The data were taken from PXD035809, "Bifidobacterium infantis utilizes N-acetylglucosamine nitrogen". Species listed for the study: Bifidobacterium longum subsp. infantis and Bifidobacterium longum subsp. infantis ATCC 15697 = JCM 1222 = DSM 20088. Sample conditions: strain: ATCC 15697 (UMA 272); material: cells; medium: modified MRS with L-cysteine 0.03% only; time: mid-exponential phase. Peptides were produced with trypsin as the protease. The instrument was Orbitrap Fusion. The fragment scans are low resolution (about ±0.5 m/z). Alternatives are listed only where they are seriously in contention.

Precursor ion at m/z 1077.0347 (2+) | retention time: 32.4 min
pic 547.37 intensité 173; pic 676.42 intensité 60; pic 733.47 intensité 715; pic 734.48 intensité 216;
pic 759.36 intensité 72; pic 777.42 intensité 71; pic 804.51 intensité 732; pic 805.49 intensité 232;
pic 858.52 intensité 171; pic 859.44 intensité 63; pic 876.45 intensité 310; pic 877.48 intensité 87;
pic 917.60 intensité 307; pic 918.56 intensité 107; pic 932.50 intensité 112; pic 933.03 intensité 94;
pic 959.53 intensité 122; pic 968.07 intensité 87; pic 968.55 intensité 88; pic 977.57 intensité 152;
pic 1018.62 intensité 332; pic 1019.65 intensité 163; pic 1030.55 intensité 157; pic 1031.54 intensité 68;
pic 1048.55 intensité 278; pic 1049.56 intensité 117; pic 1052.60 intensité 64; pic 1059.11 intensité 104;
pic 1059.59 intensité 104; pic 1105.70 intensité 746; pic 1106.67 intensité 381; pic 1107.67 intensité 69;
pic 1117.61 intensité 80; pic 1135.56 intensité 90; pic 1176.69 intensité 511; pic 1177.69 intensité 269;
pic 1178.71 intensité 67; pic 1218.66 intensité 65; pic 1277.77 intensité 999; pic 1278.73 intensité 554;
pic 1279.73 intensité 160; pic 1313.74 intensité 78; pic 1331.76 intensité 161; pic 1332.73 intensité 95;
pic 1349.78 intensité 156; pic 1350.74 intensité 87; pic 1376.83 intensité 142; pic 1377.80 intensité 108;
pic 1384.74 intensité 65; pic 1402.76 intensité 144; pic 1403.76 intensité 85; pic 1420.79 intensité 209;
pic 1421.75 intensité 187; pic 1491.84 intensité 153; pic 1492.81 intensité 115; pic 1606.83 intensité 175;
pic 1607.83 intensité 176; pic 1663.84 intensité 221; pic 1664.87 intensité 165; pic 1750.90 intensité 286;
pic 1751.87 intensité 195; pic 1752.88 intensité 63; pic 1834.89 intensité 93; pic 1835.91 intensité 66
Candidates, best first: {"FAALSGDDVTASTLAGEDITAK": "99%"}
Mods: none | Theoretical neutral mass: 2152.0536 Da | Explained intensity: 90% | Source protein: Phosphoglucomutase, alpha-D-glucose phosphate-specific (Blon_2184, B7GN89) | Position in protein: 473-494 | Protein's organism: Bifidobacterium longum | Residues whose order the peaks leave open: F1-A2, G6-D7, E17-I19, T20-K22
Assignments:
- b6 or y5, 547.37
- y6, 676.42
- y7, 733.47
- y7 M+1, 734.48
- b8-H2O, 759.36
- b8, 777.42
- y8, 804.51
- y8 M+1, 805.49
- b9-H2O, 858.52
- b9, 876.45
- b9 M+1, 877.48
- y9, 917.60
- y9 M+1, 918.56
- y19^2, 932.50
- b10-H2O, 959.53
- y20^2, 968.07
- b10, 977.57
- y10, 1018.62
- y10 M+1, 1019.65
- b11-H2O, 1030.55
- b11-H2O M+1, 1031.54
- b11, 1048.55
- b11 M+1, 1049.56
- y11, 1105.70
- y11 M+1, 1106.67
- b12-H2O, 1117.61
- b12, 1135.56
- y12, 1176.69
- y12 M+1, 1177.69
- b13-H2O, 1218.66
- y13, 1277.77
- y13 M+1, 1278.73
- b14-H2O, 1331.76
- b14-H2O M+1, 1332.73
- b14, 1349.78
- b14 M+1, 1350.74
- y14, 1376.83
- y14 M+1, 1377.80
- b15-H2O, 1402.76
- b15-H2O M+1, 1403.76
- b15, 1420.79
- b15 M+1, 1421.75
- y15, 1491.84
- y15 M+1, 1492.81
- y16 or b17, 1606.83
- y17, 1663.84
- y17 M+1, 1664.87
- y18, 1750.90
- y18 M+1, 1751.87
- b19, 1834.89
- b19 M+1, 1835.91